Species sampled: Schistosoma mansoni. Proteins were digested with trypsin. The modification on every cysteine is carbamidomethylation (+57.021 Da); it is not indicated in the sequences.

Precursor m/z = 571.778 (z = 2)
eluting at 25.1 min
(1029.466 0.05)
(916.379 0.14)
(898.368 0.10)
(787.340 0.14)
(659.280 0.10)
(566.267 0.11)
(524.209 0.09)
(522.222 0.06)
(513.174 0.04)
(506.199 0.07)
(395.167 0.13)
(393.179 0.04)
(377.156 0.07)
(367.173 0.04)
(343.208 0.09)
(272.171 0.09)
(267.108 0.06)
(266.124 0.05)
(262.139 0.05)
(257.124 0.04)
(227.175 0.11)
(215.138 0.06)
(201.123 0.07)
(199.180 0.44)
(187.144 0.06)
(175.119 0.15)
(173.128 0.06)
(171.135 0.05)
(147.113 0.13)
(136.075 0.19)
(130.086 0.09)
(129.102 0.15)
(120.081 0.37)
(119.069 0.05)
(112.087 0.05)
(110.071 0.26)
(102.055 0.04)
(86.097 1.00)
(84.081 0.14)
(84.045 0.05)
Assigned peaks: {"y1 +K": 147.113, "y2 +D": 262.139, "y3 +M": 393.179, "y4 +E": 522.222, "y5 +H": 659.280, "y7 +GA": 787.340, "y8 +E": 916.379, "y9 +L": 1029.466, "b2 +LL": 227.175, "y1-18": 129.102, "y1-17": 130.086, "y8-18": 898.368, "a2": 199.180, "int. GAH": 266.124, "int. HE": 267.108, "int. EGAH": 395.167, "int. HEMD": 513.174, "immonium E-18": 84.045, "immonium K-17": 84.081, "immonium L/I": 86.097, "immonium E": 102.055, "immonium H": 110.071}
Putative peptide: LLEGAHEMDK, 0.99
Mods: none
Molecular formula: C48H79N13O17S
Theoretical neutral mass: 1141.5438 Da
Cleavages seen: 8 of 9
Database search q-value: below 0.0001
Source protein: Glucose-6-phosphate isomerase (G4VPH5)
Position in protein: 287-296
Organism: Schistosoma mansoni
Observed mass: 1141.541 Da